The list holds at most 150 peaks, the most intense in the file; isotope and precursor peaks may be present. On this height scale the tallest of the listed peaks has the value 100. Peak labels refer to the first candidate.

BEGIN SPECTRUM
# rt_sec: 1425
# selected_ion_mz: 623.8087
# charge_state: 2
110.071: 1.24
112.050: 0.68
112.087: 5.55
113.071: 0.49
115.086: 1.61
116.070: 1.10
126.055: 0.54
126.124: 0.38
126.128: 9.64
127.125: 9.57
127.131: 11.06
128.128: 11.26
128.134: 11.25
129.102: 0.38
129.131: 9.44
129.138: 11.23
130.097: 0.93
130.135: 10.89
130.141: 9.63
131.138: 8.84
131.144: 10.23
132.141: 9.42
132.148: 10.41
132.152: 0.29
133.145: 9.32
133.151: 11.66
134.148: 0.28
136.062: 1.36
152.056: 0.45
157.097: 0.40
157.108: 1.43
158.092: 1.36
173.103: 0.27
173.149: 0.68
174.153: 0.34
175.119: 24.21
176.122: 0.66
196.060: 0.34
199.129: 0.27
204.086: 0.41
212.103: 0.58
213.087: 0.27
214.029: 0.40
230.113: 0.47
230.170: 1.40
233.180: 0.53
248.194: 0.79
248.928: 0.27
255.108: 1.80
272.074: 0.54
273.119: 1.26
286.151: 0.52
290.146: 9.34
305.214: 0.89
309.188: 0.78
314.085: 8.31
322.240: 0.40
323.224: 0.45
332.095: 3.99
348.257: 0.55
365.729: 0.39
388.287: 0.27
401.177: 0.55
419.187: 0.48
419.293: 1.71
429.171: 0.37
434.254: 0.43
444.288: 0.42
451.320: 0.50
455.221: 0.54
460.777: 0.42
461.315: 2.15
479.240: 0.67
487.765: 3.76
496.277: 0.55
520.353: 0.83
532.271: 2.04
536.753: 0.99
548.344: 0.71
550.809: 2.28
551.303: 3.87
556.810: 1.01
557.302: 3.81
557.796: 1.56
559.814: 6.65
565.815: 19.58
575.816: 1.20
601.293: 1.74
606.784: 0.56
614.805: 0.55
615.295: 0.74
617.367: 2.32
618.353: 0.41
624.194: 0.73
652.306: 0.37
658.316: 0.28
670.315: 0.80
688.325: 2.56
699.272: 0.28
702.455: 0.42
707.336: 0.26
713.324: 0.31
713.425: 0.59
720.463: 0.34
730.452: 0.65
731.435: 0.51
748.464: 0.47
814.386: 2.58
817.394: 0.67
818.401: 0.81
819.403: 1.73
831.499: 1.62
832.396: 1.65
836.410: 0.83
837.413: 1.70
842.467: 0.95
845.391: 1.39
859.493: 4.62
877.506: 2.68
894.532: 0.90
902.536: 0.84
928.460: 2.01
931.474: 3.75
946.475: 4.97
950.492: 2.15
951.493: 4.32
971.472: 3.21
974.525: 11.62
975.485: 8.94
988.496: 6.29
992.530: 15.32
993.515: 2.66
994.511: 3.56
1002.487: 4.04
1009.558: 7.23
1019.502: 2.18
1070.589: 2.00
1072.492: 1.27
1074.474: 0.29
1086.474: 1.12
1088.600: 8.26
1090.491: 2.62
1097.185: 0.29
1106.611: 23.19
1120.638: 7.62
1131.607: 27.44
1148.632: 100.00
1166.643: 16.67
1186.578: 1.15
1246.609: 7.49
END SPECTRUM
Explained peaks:
- y_1+ +R, 175.119
- y_2+ +D, 290.146
- y_3+ +E, 419.187
- y_4+ +L, 532.271
- y_5+ +S(ph), 699.272
- b_1+ +(tmtpro)-R, 461.315
- b_2+ +S, 548.344
- b_5++ +S(ph)LE, 479.240
- b_6+ +D, 1072.492
- b_6++, 536.753
- y_1-H2O+, 157.108
- y_1-NH3+, 158.092
- y_2-NH3+, 273.119
- y_3-H2O+, 401.177
- y_5-H3PO4+, 601.293
- y_6-H3PO4+, 688.325
- b_3-H3PO4+, 617.367
- b_4-H3PO4+, 730.452
- b_4-H3PO4++, 365.729
- b_5-H3PO4+, 859.493
- b_6-H3PO4+, 974.525
- b_6-H3PO4++, 487.765
- a_2+, 520.353
- parent-H2O++, 614.805
- parent-NH3++, 615.295
- parent+, 1246.609
- imm R-NH3, 112.087
- intact tag, 305.214
- reporter, 126.124
- reporter, 126.128
- reporter, 127.125
- reporter, 127.131
- reporter, 128.128
- reporter, 128.134
- reporter, 129.131
- reporter, 129.138
- reporter, 130.135
- reporter, 130.141
- reporter, 131.138
- reporter, 131.144
- reporter, 132.141
- reporter, 132.148
- reporter, 132.152
- reporter, 133.145
- reporter, 133.151
- reporter, 134.148
- y_1+ isotope, 176.122
Proposed peptide: (tmtpro)-RSS(ph)LEDR
Match probability: 80%
Alternatives: (tmtpro)-RS(ph)SLEDR, 20%
The peaks do not settle the modification site.
Organism: Rattus norvegicus
Observed mass: 1245.603 Da

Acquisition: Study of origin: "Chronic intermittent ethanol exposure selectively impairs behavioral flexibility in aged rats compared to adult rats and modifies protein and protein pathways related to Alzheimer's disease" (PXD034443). The material is from Rattus norvegicus. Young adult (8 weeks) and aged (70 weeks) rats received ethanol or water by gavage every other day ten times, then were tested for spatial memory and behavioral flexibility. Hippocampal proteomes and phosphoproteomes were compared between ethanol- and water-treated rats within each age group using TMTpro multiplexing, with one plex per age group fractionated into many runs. Conditions of this sample: material: hippocampus; time: aged (70 weeks old at start); extract: phosphopeptide enrichment; tmt mix: ethanol gavage and water gavage rats; fraction: 11. Proteins were subjected to digestion with trypsin. The mass spectrometer was Q Exactive HF.